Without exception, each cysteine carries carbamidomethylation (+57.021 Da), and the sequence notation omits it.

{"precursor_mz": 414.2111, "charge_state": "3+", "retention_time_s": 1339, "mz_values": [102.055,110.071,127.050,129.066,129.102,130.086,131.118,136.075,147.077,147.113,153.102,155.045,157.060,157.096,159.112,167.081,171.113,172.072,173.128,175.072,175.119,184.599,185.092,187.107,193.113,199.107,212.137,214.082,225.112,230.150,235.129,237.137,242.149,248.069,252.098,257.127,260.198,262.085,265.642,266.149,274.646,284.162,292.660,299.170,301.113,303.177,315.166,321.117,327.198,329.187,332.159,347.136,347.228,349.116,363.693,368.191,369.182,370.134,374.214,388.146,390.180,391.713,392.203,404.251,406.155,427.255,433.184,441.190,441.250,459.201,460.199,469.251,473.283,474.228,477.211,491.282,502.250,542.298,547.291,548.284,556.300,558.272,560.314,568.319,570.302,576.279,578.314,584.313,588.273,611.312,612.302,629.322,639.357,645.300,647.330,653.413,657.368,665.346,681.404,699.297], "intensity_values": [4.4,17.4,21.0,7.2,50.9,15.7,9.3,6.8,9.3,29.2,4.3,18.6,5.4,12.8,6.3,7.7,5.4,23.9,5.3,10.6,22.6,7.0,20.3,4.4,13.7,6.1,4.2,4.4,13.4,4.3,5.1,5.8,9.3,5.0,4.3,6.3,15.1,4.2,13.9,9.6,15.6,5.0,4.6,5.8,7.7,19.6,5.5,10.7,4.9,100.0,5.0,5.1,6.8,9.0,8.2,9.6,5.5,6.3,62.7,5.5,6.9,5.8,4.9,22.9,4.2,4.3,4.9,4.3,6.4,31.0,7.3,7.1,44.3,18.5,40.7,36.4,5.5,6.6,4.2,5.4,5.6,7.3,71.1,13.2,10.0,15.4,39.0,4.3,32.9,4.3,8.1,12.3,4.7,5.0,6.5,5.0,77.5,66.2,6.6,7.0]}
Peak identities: 147.113 (y1) | 260.198 (y2) | 347.228 (y3) | 404.251 (y4) | 491.282 (y5) | 578.314 (y6) | 665.346 (y7) | 230.150 (b2) | 390.180 (b3) | 477.211 (b4) | 576.279 (b5) | 332.159 (b6²⁺) | 129.102 (y1-H2O) | 130.086 (y1-NH3) | 237.137 (y5-H2O²⁺) | 647.330 (y7-H2O) | 212.137 (b2-H2O) | 459.201 (b4-H2O) | 558.272 (b5-H2O) | 645.300 (b6-H2O) | 548.284 (a5) | 347.136 (CSV internal) | 349.116 (TCS internal)
Top hit: KTCSVSSSGSIK - near certain, 99%
Modifications: only the fixed ones; Elemental formula: C49H89N15O20S; Monoisotopic mass: 1239.6129 Da; Precursor mass error: -1.2 ppm; Explained intensity: 30%; From protein: Protein phosphatase 1 regulatory subunit 29 (Elfn2, Q68FM6); Residues: 630-641; Taxon: Mus musculus; Observed mass: 1239.611 Da; Order not fixed by the main ion series: K1-T2

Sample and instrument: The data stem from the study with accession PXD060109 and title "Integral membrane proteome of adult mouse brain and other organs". Sample origin: Mus musculus. The sample: genotype: wild type; material: forebrain; extract: integral membrane fraction (carbonate-extracted); time: adult. The digest was prepared with trypsin.